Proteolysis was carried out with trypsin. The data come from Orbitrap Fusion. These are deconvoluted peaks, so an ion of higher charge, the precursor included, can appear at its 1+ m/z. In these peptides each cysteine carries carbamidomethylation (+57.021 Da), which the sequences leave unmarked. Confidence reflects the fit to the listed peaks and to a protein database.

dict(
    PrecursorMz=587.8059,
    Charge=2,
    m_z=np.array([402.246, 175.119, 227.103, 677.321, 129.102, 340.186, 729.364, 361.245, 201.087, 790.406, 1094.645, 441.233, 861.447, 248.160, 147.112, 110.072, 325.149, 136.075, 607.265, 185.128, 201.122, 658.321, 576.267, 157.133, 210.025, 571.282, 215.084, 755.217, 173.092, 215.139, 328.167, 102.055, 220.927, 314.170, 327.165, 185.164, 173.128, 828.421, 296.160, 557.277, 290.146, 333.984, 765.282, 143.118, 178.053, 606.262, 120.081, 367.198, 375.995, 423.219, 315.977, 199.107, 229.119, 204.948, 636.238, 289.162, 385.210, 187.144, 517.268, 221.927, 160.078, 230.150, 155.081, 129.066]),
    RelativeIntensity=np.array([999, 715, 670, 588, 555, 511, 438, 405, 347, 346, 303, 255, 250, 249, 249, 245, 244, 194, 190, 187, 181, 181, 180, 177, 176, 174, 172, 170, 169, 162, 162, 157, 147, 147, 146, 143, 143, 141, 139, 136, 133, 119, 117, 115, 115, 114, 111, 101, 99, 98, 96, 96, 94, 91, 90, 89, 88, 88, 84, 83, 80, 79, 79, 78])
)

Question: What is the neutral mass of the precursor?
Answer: 1173.597 Da, from (m/z − 1.00728) × 2.

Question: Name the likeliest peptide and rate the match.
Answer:
* EALALTASENR [99%]

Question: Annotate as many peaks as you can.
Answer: 175.119 y1, 289.162 y2, 677.321 y6, 790.406 y7, 861.447 y8, 201.087 b2, 314.170 b3, 385.210 b4, 296.160 b3-H2O, 367.198 b4-H2O, 102.055 a1, 173.092 a2

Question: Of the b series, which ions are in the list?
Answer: b2, b3 and b4.

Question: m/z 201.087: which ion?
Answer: It is b2 at m/z 201.087: the first 2 residues (EA), charge 1+.

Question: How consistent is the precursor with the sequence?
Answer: The calculated m/z comes out at 587.8068, for an error of -1.5 ppm.